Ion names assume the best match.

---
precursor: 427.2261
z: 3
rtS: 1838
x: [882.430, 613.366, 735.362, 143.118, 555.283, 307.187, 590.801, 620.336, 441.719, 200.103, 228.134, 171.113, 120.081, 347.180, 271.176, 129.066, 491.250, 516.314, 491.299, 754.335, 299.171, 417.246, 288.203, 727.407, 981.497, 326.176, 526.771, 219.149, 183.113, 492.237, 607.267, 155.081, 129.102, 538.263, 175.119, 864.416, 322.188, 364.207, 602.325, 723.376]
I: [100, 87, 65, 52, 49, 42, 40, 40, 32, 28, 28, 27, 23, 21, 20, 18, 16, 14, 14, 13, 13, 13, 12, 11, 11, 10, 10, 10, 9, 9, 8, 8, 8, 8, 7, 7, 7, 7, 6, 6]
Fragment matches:
| m/z | ion |
|---|---|
| 620.34 | y5 |
| 735.36 | y6 +D |
| 882.43 | y7 +F |
| 441.72 | y7^2 |
| 981.50 | y8 +V |
| 491.25 | y8^2 |
| 526.77 | y9^2 +A |
| 555.28 | y10^2 +G |
| 590.80 | y11^2 +A |
| 171.11 | b2 +VA |
| 228.13 | b3 +G |
| 299.17 | b4 +A |
| 129.10 | y1-18 |
| 602.33 | y5-18 |
| 864.42 | y7-18 |
| 143.12 | a2 |
| 271.18 | a4 |
| 129.07 | int. AG |
| 200.10 | int. AGA |
| 120.08 | Imm-F |
Match: VAGAVFDESTRK
How sure: very strong, 99%
Could also be: nothing close
Modified residues: none | Precursor mass error: -0.3 ppm | Intensity explained: 65% | Bond coverage: 7 of 11 | Source protein: Nucleoside diphosphate-linked moiety X motif 6 (NUDT6, P53370) | Location: 146-157 | Species: Homo sapiens | Neutral mass: 1278.656 Da | Residues the ladder does not order: E8-K12

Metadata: Source species: Homo sapiens. Fragmentation mode: HCD.